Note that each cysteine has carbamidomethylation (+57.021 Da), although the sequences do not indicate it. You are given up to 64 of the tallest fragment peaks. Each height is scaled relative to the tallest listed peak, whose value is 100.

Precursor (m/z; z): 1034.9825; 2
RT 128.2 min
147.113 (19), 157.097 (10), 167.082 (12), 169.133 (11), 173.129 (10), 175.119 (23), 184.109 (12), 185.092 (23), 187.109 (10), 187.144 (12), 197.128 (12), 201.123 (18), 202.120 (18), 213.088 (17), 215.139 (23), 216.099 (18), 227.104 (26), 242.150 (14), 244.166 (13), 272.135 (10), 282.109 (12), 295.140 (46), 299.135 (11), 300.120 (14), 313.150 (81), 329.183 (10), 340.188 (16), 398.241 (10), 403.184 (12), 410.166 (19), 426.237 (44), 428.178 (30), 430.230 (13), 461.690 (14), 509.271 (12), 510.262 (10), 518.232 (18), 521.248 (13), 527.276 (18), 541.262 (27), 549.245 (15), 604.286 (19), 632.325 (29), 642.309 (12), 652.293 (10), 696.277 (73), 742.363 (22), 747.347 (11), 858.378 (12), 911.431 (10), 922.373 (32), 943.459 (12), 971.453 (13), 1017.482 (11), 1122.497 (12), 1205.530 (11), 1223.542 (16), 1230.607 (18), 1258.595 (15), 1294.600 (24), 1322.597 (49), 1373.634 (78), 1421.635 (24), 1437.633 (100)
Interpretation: RDNYM[Oxidation]PEISTVDPSQLTS
Reliability: 90%
Alternative assignments: none
Modifications: oxidation on M5; Chemical formula: C86H137N23O34S; Theoretical neutral mass: 2067.9419 Da; Precursor mass error: +4.1 ppm; Explained intensity: 57%; Cleavages seen: 8 of 17; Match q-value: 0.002
Peak annotations:
632.325: y6
747.347: y7
272.135: b2
549.245: b4
696.277: b5
922.373: b7
1122.497: b9
1223.542: b10
1322.597: b11
1437.633: b12
430.230: y4-18
1017.482: y10-17
1258.595: y12-18
858.378: b7-64
971.453: b8-64
1205.530: b10-18
1373.634: b12-64
521.248: a4
282.109: int. DPS-18
295.140: int. PSQ-18
300.120: int. DPS
313.150: int. PSQ
329.183: int. SQL
340.188: int. PEI
403.184: int. STVD
426.237: int. PSQL
428.178: int. DPSQ

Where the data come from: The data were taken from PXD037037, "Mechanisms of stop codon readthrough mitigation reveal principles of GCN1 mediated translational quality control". Species in the dataset: Caenorhabditis elegans and Homo sapiens. Digest: trypsin. Fragmentation was carried out by HCD, with Q Exactive HF as the instrument.